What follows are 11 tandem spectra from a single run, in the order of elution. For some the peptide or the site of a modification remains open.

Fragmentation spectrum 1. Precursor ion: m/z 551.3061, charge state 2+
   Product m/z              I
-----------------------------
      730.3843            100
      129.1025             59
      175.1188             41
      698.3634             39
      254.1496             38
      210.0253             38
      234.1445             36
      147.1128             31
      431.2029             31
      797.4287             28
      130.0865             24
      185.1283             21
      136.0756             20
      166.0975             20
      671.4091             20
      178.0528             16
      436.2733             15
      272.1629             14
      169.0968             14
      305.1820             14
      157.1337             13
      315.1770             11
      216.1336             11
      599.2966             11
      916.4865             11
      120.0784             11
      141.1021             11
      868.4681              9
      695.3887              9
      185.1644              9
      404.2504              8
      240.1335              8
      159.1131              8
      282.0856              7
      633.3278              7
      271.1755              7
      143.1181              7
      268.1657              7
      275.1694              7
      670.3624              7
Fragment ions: -
Proposed peptide: unassigned

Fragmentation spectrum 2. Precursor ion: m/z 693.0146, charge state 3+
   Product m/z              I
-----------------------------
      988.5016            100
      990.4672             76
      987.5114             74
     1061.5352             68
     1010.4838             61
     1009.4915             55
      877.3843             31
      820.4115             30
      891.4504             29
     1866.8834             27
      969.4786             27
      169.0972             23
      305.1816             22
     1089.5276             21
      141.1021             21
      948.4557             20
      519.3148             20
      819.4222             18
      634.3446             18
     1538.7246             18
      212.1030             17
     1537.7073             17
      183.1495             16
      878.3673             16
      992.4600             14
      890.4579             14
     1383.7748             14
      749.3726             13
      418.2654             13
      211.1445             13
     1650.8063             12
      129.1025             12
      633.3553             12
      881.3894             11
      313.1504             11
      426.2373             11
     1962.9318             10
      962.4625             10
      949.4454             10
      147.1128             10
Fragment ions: -
Proposed peptide: no peptide assigned

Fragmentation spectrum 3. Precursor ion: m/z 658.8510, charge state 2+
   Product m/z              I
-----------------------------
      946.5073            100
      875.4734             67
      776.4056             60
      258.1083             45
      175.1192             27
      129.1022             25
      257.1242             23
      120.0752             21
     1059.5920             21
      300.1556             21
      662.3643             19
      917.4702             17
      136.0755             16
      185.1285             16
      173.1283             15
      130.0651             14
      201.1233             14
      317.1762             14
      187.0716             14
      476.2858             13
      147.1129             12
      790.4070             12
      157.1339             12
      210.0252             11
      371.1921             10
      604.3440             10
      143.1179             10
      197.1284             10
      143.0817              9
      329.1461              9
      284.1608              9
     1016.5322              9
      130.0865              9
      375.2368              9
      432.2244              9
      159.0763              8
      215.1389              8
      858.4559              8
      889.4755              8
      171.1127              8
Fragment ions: y(1) at 175.1192, y(3) at 375.2368, y(4) at 476.2858, y(5) at 662.3643, y(6) at 776.4056, y(7) at 875.4734, y(8) at 946.5073, y(9) at 1059.5920, b(3) at 258.1083, b(4) at 371.1921, y(7)-NH3 at 858.4559, int AV-CO at 143.1179, int IA-CO at 157.1339, int GE-CO at 159.0763, int AV at 171.1127, int SL-CO at 173.1283, int IA at 185.1285, int GE at 187.0716, int SL at 201.1233, int GEI at 300.1556
Proposed peptide: AGEIAVNWTSLR
P(correct): 99%

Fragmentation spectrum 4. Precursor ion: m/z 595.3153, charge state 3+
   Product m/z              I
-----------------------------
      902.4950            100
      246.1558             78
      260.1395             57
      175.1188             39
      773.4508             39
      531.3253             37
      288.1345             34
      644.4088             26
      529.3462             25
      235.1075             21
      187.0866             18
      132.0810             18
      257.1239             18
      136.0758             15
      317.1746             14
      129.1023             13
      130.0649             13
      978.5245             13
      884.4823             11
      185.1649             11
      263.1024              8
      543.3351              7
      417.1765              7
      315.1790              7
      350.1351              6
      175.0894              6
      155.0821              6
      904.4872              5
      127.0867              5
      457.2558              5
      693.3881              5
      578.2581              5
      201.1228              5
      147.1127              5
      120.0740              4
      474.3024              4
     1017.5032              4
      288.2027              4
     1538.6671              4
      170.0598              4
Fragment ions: -
Proposed peptide: no confident match

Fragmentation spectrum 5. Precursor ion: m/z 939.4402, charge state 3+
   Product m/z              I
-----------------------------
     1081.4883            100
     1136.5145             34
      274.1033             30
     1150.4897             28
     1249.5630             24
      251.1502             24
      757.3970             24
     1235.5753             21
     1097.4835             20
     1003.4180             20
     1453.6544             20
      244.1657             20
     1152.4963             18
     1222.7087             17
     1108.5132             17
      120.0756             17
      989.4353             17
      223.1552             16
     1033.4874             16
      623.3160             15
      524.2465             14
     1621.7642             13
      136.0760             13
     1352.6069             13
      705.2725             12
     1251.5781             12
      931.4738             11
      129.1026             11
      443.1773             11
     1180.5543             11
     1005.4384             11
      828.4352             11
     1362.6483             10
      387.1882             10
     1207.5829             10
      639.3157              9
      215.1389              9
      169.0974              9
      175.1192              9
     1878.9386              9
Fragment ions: -
Proposed peptide: no confident match

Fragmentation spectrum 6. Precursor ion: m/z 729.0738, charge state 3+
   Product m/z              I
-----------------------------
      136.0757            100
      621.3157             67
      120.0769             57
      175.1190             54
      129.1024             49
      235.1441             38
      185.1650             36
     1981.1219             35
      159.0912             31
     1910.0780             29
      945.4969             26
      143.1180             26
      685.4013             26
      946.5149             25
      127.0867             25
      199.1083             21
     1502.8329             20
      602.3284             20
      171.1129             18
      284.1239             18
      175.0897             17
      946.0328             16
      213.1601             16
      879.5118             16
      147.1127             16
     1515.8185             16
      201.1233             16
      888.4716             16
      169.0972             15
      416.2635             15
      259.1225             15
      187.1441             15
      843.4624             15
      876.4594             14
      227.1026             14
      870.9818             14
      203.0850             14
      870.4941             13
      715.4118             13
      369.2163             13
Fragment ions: -
Proposed peptide: none found

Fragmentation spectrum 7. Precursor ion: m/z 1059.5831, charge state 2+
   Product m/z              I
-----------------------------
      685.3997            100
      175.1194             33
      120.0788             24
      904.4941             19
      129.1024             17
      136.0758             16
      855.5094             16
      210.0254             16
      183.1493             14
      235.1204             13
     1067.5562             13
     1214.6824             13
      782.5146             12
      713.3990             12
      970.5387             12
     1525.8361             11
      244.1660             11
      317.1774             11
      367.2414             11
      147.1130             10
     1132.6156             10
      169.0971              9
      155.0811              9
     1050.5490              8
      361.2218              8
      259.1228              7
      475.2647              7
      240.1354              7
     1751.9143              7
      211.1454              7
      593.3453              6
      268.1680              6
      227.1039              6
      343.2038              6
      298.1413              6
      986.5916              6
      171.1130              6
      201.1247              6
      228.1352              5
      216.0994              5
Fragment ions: y(1) at 175.1194, y(10) at 1214.6824, y(13) at 1525.8361, y(15) at 1751.9143, b(2) at 211.1454, b(3) at 367.2414, b(5) at 593.3453, b(8) at 904.4941, b(10) at 1132.6156, a(2) at 183.1493
Proposed peptide: LPRPEPVDLDELLNTLQR
P(correct): 90%

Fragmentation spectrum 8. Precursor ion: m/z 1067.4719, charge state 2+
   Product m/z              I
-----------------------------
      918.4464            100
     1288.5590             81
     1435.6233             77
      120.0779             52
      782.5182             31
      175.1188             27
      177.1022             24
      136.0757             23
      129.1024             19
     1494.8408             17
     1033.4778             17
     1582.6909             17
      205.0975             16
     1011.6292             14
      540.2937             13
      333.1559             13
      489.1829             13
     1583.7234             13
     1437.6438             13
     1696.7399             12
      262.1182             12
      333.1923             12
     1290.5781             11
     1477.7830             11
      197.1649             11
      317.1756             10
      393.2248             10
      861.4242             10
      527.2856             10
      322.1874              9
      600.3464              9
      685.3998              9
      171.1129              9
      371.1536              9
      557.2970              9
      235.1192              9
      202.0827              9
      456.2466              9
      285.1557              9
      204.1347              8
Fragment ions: -
Proposed peptide: unassigned

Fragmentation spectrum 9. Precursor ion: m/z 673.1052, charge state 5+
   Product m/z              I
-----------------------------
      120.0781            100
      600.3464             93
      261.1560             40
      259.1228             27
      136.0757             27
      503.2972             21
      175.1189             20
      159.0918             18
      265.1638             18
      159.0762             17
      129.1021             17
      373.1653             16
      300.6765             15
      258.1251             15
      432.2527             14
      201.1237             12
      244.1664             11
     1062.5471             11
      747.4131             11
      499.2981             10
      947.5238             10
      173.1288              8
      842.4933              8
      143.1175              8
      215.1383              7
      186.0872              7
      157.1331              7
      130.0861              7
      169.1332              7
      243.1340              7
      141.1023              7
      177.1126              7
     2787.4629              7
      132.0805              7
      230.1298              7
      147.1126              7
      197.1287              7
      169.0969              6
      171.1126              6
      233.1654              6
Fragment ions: -
Proposed peptide: unidentified

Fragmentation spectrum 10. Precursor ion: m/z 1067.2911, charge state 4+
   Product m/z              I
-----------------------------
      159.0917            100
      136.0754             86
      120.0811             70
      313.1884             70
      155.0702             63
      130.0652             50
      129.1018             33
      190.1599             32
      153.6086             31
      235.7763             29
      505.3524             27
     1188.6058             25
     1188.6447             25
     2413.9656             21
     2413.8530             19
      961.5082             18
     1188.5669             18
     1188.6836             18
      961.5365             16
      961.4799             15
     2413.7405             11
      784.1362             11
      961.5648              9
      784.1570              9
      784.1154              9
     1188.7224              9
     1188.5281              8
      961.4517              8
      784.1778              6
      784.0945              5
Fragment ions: -
Proposed peptide: none found

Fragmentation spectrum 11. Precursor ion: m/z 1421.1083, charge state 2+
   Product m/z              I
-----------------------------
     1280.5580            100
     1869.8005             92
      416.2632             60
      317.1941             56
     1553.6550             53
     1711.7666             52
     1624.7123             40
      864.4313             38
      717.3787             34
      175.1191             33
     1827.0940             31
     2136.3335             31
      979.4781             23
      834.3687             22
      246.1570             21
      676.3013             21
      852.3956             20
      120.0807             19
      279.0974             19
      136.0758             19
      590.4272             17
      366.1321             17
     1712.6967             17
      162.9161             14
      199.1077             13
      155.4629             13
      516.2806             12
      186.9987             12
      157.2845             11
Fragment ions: -
Proposed peptide: no peptide assigned

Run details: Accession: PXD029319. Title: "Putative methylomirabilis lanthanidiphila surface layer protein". The sample is from Candidatus Methylomirabilis lanthanidiphila. Recorded for this sample: material: enriched S-layer patches from bioreactor enrichment culture; medium: nitrite mineral medium with methane; extract: S-layer enrichment (SDS boiling, ultracentrifugation). Proteins were cut into peptides with trypsin. Acquisition was done on Q Exactive.